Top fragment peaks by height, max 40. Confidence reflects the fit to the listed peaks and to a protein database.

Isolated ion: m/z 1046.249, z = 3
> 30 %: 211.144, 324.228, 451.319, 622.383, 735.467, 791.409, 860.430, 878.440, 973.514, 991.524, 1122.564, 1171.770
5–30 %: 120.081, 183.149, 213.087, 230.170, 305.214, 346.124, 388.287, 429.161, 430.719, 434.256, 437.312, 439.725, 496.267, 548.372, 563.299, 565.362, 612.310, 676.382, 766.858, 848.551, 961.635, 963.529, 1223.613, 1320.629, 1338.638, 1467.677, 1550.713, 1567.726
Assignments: 451.319 y(1) | 565.362 y(2) | 622.383 y(3) | 735.467 y(4) | 848.551 y(5) | 961.635 y(6) | 1171.770 y(8) | 434.256 b(1) | 563.299 b(2) | 676.382 b(3) | 791.409 b(4) | 878.440 b(5) | 991.524 b(6) | 1122.564 b(7) | 1223.613 b(8) | 1338.638 b(9) | 1467.677 b(10) | 860.430 b(5)-H2O | 973.514 b(6)-H2O | 1320.629 b(9)-H2O | 1550.713 b(11)-H2O | 963.529 a(6) | 183.149 internal PI-CO | 211.144 internal PI | 324.228 internal PIL | 346.124 internal TDE | 437.312 internal PILI | 305.214 whole tag
Best candidate: [TMTpro]-EELDSLMTDETIANVPILILGNK[TMTpro] (0.99)
Modifications: a TMTpro tag on the N-terminus and a TMTpro tag on K23
Theoretical neutral mass: 3135.7234 Da
Backbone bonds with an ion: 17 of 22
Protein match: Small COPII coat GTPase SAR1B (Sar1b, Q9CQC9)
Position in protein: 113-135
Organism: Mus musculus
Measured neutral mass: 3135.725 Da
Stretches of unproven order: T11-V15, P16-I17

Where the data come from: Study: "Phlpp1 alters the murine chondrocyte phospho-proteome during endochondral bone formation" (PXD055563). The sample is from Mus musculus. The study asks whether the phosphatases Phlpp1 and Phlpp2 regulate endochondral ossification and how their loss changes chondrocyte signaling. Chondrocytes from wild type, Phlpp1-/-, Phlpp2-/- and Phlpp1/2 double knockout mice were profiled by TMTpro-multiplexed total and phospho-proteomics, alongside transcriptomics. Recorded for this sample: material: chondrocytes; extract: total protein (unenriched); fraction: 06. Digested with trypsin. Note that the instrument was Orbitrap Fusion Lumos.